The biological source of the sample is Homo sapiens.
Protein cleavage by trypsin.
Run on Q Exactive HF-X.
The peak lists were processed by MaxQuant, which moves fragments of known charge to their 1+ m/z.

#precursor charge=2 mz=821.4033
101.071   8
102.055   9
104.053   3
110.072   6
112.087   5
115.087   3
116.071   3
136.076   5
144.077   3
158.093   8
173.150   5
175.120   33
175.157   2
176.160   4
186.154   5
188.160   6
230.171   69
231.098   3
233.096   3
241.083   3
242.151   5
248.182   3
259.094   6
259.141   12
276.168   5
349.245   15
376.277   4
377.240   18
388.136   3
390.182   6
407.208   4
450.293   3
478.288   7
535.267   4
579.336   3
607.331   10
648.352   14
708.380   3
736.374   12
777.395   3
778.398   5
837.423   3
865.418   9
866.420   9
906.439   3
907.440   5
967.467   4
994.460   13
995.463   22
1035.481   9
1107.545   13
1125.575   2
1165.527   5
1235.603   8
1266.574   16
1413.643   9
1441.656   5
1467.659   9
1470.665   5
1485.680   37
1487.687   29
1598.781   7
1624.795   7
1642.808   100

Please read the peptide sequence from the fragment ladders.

The neutral mass is 1640.792 Da for the 2+ precursor at m/z 821.4033.

For the y series, read from the C-terminus and start from water plus a proton (19.018):
y1 175.120: +156.102 = R
y2 276.168: +101.048 = T
y3 407.208: +131.040 = M
y4 535.267: +128.059 = Q
y5 648.352: +113.085 = L/I
y6 777.395: +129.043 = E
y7 906.439: +129.044 = E
y8 1035.481: +129.042 = E
Taking the last y ion from MH+ leaves 606.32 = an open gap

Beginning at a proton (1.007), read the b ions from the N-terminus:
b1 377.240: +376.233 = F with the terminal +229.16
b2 478.288: +101.048 = T
b3 607.331: +129.043 = E
b4 736.374: +129.043 = E
b5 865.418: +129.044 = E
b6 994.460: +129.042 = E
b7 1107.545: +113.085 = L/I
b8 1235.603: +128.058 = Q
Gap between the last b ion and the whole peptide (MH+, less water): 388.19 = an open gap

The matched sequence, [TMT6plex]-FTEEEELQMTR, has a theoretical mass of 1640.792 Da. The ladders do not distinguish L from I.

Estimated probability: 99%
Peak annotations:
| m/z | ion |
|---|---|
| 101.071 | immonium Q |
| 102.055 | immonium E |
| 104.053 | immonium M |
| 112.087 | immonium R-NH3 |
| 158.093 | y1-NH3 |
| 175.120 | y1 |
| 230.171 | cleaved tag |
| 259.141 | y2-NH3 |
| 276.168 | y2 |
| 349.245 | a1 |
| 377.240 | b1 |
| 388.136 | internal EEE |
| 390.182 | y3-NH3 |
| 407.208 | y3 |
| 450.293 | a2 |
| 478.288 | b2 |
| 535.267 | y4 |
| 579.336 | a3 |
| 607.331 | b3 |
| 648.352 | y5 |
| 708.380 | a4 |
| 736.374 | b4 |
| 777.395 | y6 |
| 837.423 | a5 |
| 865.418 | b5 |
| 866.420 | b5 iso1 |
| 906.439 | y7 |
| 994.460 | b6 |
| 1035.481 | y8 |
| 1107.545 | b7 |
| 1235.603 | b8 |